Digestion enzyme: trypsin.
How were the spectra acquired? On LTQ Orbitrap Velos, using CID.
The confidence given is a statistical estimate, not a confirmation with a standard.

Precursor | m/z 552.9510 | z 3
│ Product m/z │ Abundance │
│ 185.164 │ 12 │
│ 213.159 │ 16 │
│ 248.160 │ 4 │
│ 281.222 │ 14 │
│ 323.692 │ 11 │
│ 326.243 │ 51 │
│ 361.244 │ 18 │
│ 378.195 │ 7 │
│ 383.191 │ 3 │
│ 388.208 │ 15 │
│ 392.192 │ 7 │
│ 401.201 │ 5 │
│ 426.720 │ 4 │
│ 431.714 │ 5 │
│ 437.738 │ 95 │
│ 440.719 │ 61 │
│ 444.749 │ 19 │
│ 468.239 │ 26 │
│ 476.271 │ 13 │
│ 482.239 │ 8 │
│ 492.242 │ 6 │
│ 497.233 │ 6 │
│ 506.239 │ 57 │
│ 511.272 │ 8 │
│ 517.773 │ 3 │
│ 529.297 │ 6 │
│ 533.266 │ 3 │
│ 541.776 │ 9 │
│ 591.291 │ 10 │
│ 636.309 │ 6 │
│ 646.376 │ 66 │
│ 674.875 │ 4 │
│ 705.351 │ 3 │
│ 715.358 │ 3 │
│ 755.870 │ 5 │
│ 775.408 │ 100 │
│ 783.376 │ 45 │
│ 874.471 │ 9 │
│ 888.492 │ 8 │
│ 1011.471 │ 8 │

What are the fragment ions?
248.160: y2, 323.692: y6²⁺, 361.244: y3, 383.191: b8-H2O²⁺, 392.192: b8²⁺, 401.201: internal ADLT, 431.714: b9-H2O²⁺, 437.738: y8²⁺, 440.719: b9²⁺, 476.271: y4, 497.233: b10-H2O²⁺, 506.239: b10²⁺, 511.272: y9²⁺, 529.297: y5-H2O, 591.291: b12²⁺, 636.309: b7, 646.376: y6, 705.351: b14²⁺, 715.358: y13²⁺, 755.870: b15²⁺, 783.376: b8, 874.471: y8, 1011.471: b10

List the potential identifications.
{"GGLGHVN[Deamidated]FPMVADLTK": "95%"}